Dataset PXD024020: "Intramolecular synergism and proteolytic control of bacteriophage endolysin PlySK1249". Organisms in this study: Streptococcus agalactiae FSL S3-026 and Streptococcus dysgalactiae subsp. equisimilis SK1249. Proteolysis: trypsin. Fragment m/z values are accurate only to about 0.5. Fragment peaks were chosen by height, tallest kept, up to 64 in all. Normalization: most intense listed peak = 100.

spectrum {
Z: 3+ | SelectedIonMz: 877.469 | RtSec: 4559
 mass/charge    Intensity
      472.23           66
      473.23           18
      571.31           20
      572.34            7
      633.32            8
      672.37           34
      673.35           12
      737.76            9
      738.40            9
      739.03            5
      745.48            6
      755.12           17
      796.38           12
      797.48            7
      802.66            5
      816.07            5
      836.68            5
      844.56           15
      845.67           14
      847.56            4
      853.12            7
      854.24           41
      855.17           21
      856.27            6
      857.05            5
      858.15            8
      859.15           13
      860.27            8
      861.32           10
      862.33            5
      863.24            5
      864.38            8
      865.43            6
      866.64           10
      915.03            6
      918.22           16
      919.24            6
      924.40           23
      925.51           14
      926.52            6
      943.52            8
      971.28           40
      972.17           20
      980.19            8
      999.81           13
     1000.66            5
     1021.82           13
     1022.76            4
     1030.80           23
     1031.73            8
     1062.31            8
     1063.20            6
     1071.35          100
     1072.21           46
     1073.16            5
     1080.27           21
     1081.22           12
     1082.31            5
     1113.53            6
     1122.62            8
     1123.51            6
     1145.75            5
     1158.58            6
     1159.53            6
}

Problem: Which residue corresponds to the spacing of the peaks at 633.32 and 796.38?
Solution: Observed 163.06, residue mass 163.06, matched to tyrosine (Y).

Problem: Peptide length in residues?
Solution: 24 residues long.

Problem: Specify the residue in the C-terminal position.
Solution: R, arginine.

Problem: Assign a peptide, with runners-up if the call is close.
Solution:
1) IQVEYYGAPTPLNQLASITVPEAR - near certain, 99%

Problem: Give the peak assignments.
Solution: y4 = 472.23 | y4+i = 473.23 | y5 = 571.31 | y5+i = 572.34 | b5 = 633.32 | y6 = 672.37 | y6+i = 673.35 | y14²⁺ = 755.12 | b6 = 796.38 | b6+i = 797.48 | b15²⁺ = 844.56 | y16²⁺ = 854.24 | y18²⁺ = 918.22 | b8 = 924.40 | y9 = 943.52 | b18-H2O²⁺ = 971.28 | b18²⁺ = 980.19 | y19²⁺ = 999.81 | b19²⁺ = 1030.80 | b20-H2O²⁺ = 1071.35 | b20²⁺ = 1080.27 | b10 = 1122.62 | b10+i = 1123.51 | y21²⁺ = 1145.75

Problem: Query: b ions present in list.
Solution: b5, b6, b8, b10, b15, b18, b19 and b20.

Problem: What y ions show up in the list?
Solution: y4, y5, y6, y9, y14, y16, y18, y19 and y21.

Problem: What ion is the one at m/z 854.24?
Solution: For m/z 854.24, the assignment is y16²⁺: the last 16 residues (PTPLNQLASITVPEAR), charge 2+.

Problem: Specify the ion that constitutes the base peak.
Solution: Ion b20-H2O²⁺ is the peak at m/z 1071.35: the first 20 residues (IQVEYYGAPTPLNQLASITV), charge 2+ after loss of water.